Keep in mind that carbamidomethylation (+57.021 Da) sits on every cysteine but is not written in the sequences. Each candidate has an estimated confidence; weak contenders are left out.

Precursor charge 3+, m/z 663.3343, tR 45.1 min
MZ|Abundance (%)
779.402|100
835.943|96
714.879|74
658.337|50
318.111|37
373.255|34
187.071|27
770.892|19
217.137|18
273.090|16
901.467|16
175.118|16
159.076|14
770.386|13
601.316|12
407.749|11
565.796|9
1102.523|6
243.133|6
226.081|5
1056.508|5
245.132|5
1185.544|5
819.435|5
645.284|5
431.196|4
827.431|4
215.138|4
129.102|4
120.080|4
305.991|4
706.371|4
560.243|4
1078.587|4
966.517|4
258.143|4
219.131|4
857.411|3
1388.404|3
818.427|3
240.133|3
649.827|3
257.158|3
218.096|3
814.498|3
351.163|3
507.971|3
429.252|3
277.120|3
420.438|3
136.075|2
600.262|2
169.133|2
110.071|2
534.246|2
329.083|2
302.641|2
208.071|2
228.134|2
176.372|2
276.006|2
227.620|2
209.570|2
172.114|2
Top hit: DAMLELNASNDRGIDVVR
Confidence in the match: very strong
Calculated mass: 1986.9793 Da
Share of listed intensity explained: 80%
Bond coverage: 10 of 17
Protein match: Replication factor C subunit 2 (RFC2, P35250)
Species: Homo sapiens
Assigned peaks:
159.076	a2
175.118	y1
187.071	b2
215.138	internal-LE-CO
217.137	internal-ML-CO
228.134	internal-LN
243.133	internal-LE
245.132	internal-ML
257.158	y2-NH3
318.111	b3
373.255	y3
407.749	y7 2+
431.196	b4
560.243	b5
565.796	y10 2+
601.316	y11 2+
649.827	y12-NH3 2+
658.337	y12 2+
706.371	y13-NH3 2+
714.879	y13 2+
770.892	y14-NH3 2+
779.402	y14 2+
827.431	y15-NH3 2+
835.943	y15 2+
901.467	y16 2+

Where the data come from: Biological source: Homo sapiens. Proteolysis was carried out with trypsin. Which fragmentation method? HCD.